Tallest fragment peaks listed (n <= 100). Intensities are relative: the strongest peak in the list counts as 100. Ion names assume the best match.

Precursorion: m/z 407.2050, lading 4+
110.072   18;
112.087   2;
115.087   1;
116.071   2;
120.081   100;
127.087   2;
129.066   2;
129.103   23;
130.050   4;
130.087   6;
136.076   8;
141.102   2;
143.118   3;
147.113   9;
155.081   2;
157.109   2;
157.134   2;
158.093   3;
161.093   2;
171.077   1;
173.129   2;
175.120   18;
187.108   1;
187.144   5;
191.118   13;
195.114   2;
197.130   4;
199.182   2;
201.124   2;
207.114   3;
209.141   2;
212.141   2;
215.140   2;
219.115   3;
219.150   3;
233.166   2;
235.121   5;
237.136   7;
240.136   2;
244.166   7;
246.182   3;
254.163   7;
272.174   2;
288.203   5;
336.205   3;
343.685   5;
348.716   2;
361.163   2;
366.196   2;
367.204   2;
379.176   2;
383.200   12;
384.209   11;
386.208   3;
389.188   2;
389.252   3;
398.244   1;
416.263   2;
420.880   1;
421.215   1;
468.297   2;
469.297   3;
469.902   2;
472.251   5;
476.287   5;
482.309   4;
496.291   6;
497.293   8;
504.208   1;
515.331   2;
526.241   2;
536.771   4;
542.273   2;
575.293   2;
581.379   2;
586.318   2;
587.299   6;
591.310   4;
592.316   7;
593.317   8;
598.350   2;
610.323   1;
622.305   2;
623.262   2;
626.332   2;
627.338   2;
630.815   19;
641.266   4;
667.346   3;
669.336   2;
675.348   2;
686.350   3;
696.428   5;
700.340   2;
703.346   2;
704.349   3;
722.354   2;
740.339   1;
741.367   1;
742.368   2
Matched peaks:
175.12 y(1) +R
343.69 y(5)^2+
472.25 y(7)^2+ +KE
536.77 y(8)^2+ +E
587.30 y(9)^2+ +T
630.82 y(10)^2+ +S
420.88 y(10)^3+
704.35 y(11)^2+ +F
469.90 y(11)^3+
219.12 b(2) +FA
157.11 y(1)-H2O
158.09 y(1)-NH3
669.34 y(5)-NH3
622.31 y(10)-NH3^2+
191.12 a(2)
112.09 Imm-R-NH3
120.08 Imm-F
421.22 y(10)^3+ iso1
Best hit: FAFSTEKEPERER
Confidence in the match: very strong
Formula: C71H108N20O24
Calculated mass: 1624.7845 Da
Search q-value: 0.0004
Protein match: Protein AHNAK2 (AHNAK2, Q8IVF2)
Residues: 494-506
Measured neutral mass: 1624.791 Da
Order not fixed by the main ion series: F1-A2, K7-E8, P9-E12

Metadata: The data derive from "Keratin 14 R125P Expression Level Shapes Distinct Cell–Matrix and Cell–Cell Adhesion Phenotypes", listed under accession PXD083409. Source species: Homo sapiens. The sample: material: integrin adhesion complexes from keratinocytes; time: 72 h culture; extract: DTBP-crosslinked integrin adhesion complex isolation, in-gel trypsin digestion. The protein sample was treated with trypsin for digestion. Measured on Q Exactive HF.